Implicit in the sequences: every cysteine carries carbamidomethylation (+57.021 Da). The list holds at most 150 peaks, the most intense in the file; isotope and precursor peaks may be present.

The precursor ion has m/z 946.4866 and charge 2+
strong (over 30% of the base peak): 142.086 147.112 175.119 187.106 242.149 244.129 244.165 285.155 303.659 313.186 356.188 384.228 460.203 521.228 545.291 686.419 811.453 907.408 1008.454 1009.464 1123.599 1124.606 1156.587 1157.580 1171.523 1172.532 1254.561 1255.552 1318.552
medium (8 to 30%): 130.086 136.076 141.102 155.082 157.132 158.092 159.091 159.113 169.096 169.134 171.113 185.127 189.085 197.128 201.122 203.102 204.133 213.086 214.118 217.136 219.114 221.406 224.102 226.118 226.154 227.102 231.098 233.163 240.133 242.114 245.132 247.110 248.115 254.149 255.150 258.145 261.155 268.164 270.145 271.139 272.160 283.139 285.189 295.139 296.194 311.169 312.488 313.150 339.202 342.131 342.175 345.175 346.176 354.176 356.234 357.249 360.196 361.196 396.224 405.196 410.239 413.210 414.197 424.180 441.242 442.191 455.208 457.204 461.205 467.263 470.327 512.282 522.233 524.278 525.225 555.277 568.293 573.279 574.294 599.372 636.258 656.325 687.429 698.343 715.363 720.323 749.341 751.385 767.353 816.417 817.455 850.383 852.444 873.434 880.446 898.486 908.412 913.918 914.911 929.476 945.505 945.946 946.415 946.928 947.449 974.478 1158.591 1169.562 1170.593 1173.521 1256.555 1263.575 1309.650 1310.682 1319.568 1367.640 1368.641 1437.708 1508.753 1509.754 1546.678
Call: AAVAAAGAGEPQSPDELLPK [99%]
Calculated mass: 1890.9687 Da; Explained intensity: 16%; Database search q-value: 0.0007; Source protein: Mitochondrial import receptor subunit TOM22 homolog (TOMM22, Q9NS69); Position in protein: 3-22; Organism: Homo sapiens; Order not shown by the fragments: A1-V3, G9-E10, P11-Q12, P14-D15
Annotated peaks: {"130.086": "y1-NH3", "147.112": "y1", "226.154": "y2-H2O", "242.149": "b3", "244.165": "y2", "285.189": "a4", "313.186": "b4", "357.249": "y3", "470.327": "y4", "512.282": "b7", "599.372": "y5", "811.453": "y7", "898.486": "y8", "1123.599": "y10", "1124.606": "y10 M+1", "1309.650": "y12", "1437.708": "y14", "1508.753": "y15", "1509.754": "y15 M+1"}

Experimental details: Species listed for the study: Caenorhabditis elegans and Homo sapiens. The digesting enzyme was trypsin. Acquisition details: instrument Q Exactive HF, fragmentation HCD.